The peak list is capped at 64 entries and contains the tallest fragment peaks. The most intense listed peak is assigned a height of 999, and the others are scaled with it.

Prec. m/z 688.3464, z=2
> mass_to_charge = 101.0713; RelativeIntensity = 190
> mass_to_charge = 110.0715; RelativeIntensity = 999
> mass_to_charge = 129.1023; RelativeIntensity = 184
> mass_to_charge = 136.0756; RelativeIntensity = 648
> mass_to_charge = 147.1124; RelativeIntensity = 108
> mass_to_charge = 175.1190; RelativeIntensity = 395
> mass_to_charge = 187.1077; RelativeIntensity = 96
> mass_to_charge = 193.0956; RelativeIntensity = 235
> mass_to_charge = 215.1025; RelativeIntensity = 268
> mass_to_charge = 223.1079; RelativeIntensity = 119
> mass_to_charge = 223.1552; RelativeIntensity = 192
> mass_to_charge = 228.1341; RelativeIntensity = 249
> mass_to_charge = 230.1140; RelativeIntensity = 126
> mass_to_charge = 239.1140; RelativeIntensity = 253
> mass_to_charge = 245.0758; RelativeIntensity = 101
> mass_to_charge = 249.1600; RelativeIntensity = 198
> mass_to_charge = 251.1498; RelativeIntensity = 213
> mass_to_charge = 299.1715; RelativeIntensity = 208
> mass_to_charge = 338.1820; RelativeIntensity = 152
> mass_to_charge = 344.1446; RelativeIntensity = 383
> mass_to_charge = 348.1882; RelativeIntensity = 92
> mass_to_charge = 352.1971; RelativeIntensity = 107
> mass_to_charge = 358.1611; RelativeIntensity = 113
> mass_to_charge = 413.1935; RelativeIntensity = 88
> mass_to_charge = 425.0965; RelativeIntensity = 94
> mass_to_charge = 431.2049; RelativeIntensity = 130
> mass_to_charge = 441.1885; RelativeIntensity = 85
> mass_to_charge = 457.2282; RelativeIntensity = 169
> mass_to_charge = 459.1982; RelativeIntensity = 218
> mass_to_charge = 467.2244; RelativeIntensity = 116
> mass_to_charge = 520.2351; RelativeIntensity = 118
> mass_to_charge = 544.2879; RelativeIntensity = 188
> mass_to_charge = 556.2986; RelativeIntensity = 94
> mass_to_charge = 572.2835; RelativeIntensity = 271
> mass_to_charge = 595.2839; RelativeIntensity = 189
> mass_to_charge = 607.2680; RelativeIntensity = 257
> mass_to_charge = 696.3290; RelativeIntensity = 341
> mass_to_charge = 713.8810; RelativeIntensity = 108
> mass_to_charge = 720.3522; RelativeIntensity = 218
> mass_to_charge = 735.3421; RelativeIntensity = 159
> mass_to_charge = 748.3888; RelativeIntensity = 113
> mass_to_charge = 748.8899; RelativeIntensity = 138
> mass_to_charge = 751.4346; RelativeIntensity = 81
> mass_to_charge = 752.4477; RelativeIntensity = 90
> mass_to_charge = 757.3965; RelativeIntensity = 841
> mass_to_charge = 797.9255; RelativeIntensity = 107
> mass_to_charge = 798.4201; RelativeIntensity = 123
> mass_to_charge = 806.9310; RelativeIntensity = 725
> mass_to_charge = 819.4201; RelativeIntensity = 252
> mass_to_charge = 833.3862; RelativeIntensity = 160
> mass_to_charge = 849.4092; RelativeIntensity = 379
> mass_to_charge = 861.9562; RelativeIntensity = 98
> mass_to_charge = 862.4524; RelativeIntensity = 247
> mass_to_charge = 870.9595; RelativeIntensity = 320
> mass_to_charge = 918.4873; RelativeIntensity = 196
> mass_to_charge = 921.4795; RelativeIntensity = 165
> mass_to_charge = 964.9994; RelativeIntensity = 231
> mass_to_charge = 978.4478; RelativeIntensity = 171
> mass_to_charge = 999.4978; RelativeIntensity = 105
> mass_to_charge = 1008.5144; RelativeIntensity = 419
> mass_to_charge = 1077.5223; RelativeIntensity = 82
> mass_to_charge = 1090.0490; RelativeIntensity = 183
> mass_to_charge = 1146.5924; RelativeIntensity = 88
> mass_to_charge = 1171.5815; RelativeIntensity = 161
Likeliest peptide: LNAVEPEIGDYR (confidence 99%)
PTMs: none; Calculated monoisotopic mass: 1374.6779 Da; Mass error: +0.2 ppm; Backbone bonds with an ion: 6 of 11; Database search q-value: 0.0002; Species: Mus musculus; Residues the ladder does not order: L1-N2, P6-D10
What each peak is:
> mass_to_charge = 101.0713; RelativeIntensity = 190; ion = n/a
> mass_to_charge = 110.0715; RelativeIntensity = 999; ion = n/a
> mass_to_charge = 129.1023; RelativeIntensity = 184; ion = n/a
> mass_to_charge = 136.0756; RelativeIntensity = 648; ion = imm. Y
> mass_to_charge = 147.1124; RelativeIntensity = 108; ion = n/a
> mass_to_charge = 175.1190; RelativeIntensity = 395; ion = y1
> mass_to_charge = 187.1077; RelativeIntensity = 96; ion = n/a
> mass_to_charge = 193.0956; RelativeIntensity = 235; ion = n/a
> mass_to_charge = 215.1025; RelativeIntensity = 268; ion = n/a
> mass_to_charge = 223.1079; RelativeIntensity = 119; ion = n/a
> mass_to_charge = 223.1552; RelativeIntensity = 192; ion = n/a
> mass_to_charge = 228.1341; RelativeIntensity = 249; ion = b2
> mass_to_charge = 230.1140; RelativeIntensity = 126; ion = n/a
> mass_to_charge = 239.1140; RelativeIntensity = 253; ion = n/a
> mass_to_charge = 245.0758; RelativeIntensity = 101; ion = n/a
> mass_to_charge = 249.1600; RelativeIntensity = 198; ion = n/a
> mass_to_charge = 251.1498; RelativeIntensity = 213; ion = n/a
> mass_to_charge = 299.1715; RelativeIntensity = 208; ion = b3
> mass_to_charge = 338.1820; RelativeIntensity = 152; ion = y2
> mass_to_charge = 344.1446; RelativeIntensity = 383; ion = n/a
> mass_to_charge = 348.1882; RelativeIntensity = 92; ion = n/a
> mass_to_charge = 352.1971; RelativeIntensity = 107; ion = n/a
> mass_to_charge = 358.1611; RelativeIntensity = 113; ion = n/a
> mass_to_charge = 413.1935; RelativeIntensity = 88; ion = n/a
> mass_to_charge = 425.0965; RelativeIntensity = 94; ion = n/a
> mass_to_charge = 431.2049; RelativeIntensity = 130; ion = n/a
> mass_to_charge = 441.1885; RelativeIntensity = 85; ion = n/a
> mass_to_charge = 457.2282; RelativeIntensity = 169; ion = n/a
> mass_to_charge = 459.1982; RelativeIntensity = 218; ion = n/a
> mass_to_charge = 467.2244; RelativeIntensity = 116; ion = n/a
> mass_to_charge = 520.2351; RelativeIntensity = 118; ion = n/a
> mass_to_charge = 544.2879; RelativeIntensity = 188; ion = n/a
> mass_to_charge = 556.2986; RelativeIntensity = 94; ion = n/a
> mass_to_charge = 572.2835; RelativeIntensity = 271; ion = n/a
> mass_to_charge = 595.2839; RelativeIntensity = 189; ion = n/a
> mass_to_charge = 607.2680; RelativeIntensity = 257; ion = n/a
> mass_to_charge = 696.3290; RelativeIntensity = 341; ion = n/a
> mass_to_charge = 713.8810; RelativeIntensity = 108; ion = n/a
> mass_to_charge = 720.3522; RelativeIntensity = 218; ion = n/a
> mass_to_charge = 735.3421; RelativeIntensity = 159; ion = n/a
> mass_to_charge = 748.3888; RelativeIntensity = 113; ion = n/a
> mass_to_charge = 748.8899; RelativeIntensity = 138; ion = n/a
> mass_to_charge = 751.4346; RelativeIntensity = 81; ion = n/a
> mass_to_charge = 752.4477; RelativeIntensity = 90; ion = n/a
> mass_to_charge = 757.3965; RelativeIntensity = 841; ion = n/a
> mass_to_charge = 797.9255; RelativeIntensity = 107; ion = n/a
> mass_to_charge = 798.4201; RelativeIntensity = 123; ion = n/a
> mass_to_charge = 806.9310; RelativeIntensity = 725; ion = n/a
> mass_to_charge = 819.4201; RelativeIntensity = 252; ion = n/a
> mass_to_charge = 833.3862; RelativeIntensity = 160; ion = n/a
> mass_to_charge = 849.4092; RelativeIntensity = 379; ion = y7
> mass_to_charge = 861.9562; RelativeIntensity = 98; ion = n/a
> mass_to_charge = 862.4524; RelativeIntensity = 247; ion = n/a
> mass_to_charge = 870.9595; RelativeIntensity = 320; ion = n/a
> mass_to_charge = 918.4873; RelativeIntensity = 196; ion = n/a
> mass_to_charge = 921.4795; RelativeIntensity = 165; ion = n/a
> mass_to_charge = 964.9994; RelativeIntensity = 231; ion = n/a
> mass_to_charge = 978.4478; RelativeIntensity = 171; ion = y8
> mass_to_charge = 999.4978; RelativeIntensity = 105; ion = n/a
> mass_to_charge = 1008.5144; RelativeIntensity = 419; ion = n/a
> mass_to_charge = 1077.5223; RelativeIntensity = 82; ion = y9
> mass_to_charge = 1090.0490; RelativeIntensity = 183; ion = n/a
> mass_to_charge = 1146.5924; RelativeIntensity = 88; ion = n/a
> mass_to_charge = 1171.5815; RelativeIntensity = 161; ion = n/a
Probable second peptide in the scan: VDEIVVLSGDNSK [z=2] - y1 147.1124, b2 215.1025, b3 344.1446, y3 348.1882, b4 457.2282, y5 520.2351, b5 556.2986, y6 607.2680, y7 720.3522, y8 819.4201, y9 918.4873

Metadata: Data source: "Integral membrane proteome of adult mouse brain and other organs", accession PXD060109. The sample originates from Mus musculus. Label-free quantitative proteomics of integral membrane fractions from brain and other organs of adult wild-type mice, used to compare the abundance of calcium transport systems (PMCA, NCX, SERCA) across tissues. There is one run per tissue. Sample conditions: genotype: wild type; material: intestine; extract: integral membrane fraction (carbonate-extracted); time: adult. The digestion used trypsin.